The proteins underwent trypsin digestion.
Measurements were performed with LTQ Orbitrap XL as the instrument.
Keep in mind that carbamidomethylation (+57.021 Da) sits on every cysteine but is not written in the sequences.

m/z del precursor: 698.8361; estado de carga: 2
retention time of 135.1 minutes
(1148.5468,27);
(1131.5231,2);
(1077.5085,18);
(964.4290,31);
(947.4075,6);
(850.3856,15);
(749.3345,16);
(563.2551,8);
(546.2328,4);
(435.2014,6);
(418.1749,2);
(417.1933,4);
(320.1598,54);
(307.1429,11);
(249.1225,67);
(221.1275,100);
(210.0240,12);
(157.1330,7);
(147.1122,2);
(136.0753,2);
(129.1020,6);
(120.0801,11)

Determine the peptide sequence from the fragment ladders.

Charge 2+ and m/z 698.8361 put the neutral mass of the precursor at 1395.658 Da.

y series, C-terminal residue first, counted from water plus a proton (19.018):
y1 147.1122: +128.0944 = K
y2 307.1429: +160.0307 = C(+57.02)
y3 435.2014: +128.0585 = Q
y4 563.2551: +128.0537 = Q
y5 749.3345: +186.0794 = W
y6 850.3856: +101.0511 = T
y7 964.4290: +114.0434 = N
y8 1077.5085: +113.0795 = L/I
y9 1148.5468: +71.0383 = A
From the last y ion to the whole peptide (MH+): 248.12 = tentatively F + T, order unknown

b series, N-terminal residue first, counted from a proton (1.007):
b2 249.1225: +248.1152 = tentatively F + T, order unknown
b3 320.1598: +71.0373 = A

Combined: [248.1152]ALNTWQQCK. These steps give only the mass of each gap. L is written for L/I.

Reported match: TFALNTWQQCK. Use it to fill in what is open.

TF weighs 248.116, for the gap of 248.1152.
Calculated mass 1395.661 Da; observed 1395.658 Da.

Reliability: 0.99
Ions assigned: 120.0801 = immonium F; 129.1020 = y1-H2O; 147.1122 = y1; 221.1275 = a2; 249.1225 = b2; 307.1429 = y2; 320.1598 = b3; 417.1933 = y3-H2O; 418.1749 = y3-NH3; 435.2014 = y3; 546.2328 = y4-NH3; 563.2551 = y4; 749.3345 = y5; 850.3856 = y6; 947.4075 = y7-NH3; 964.4290 = y7; 1077.5085 = y8; 1131.5231 = y9-NH3; 1148.5468 = y9